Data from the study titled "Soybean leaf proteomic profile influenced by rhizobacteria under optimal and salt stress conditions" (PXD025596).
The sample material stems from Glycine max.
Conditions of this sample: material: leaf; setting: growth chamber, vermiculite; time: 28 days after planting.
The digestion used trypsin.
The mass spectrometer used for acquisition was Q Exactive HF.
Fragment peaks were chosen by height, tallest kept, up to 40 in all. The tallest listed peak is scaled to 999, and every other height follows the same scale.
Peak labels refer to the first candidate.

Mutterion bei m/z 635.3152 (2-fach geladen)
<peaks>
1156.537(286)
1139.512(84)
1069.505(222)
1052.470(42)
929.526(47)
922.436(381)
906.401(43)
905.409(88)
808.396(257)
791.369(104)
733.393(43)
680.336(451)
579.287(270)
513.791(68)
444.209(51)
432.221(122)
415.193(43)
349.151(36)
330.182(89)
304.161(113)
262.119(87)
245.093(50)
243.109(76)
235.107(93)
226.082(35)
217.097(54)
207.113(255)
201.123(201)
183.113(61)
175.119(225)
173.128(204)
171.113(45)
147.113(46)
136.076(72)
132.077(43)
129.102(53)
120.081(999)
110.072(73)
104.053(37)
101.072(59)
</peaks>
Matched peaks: y1 175.119, y2 304.161, y3 432.221, y4 579.287, y5 680.336, y6 808.396, y7 922.436, y8 1069.505, y9 1156.537, b2 201.123, y3-17 415.193, y6-17 791.369, y7-17 905.409, y8-17 1052.470, y9-17 1139.512, b2-18 183.113, b3-18 330.182, a2 173.128, internal SF-28 207.113, internal SF-18 217.097, internal SF 235.107, internal NQ 243.109, internal FN 262.119, internal SFN 349.151, imm. Q 101.072, imm. F 120.081
Call: ISFNQTFQER 99%
Modifications: none
Explained intensity: 87%
Backbone bonds with an ion: 9 of 9
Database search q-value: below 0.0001
Residues the ladder does not order: none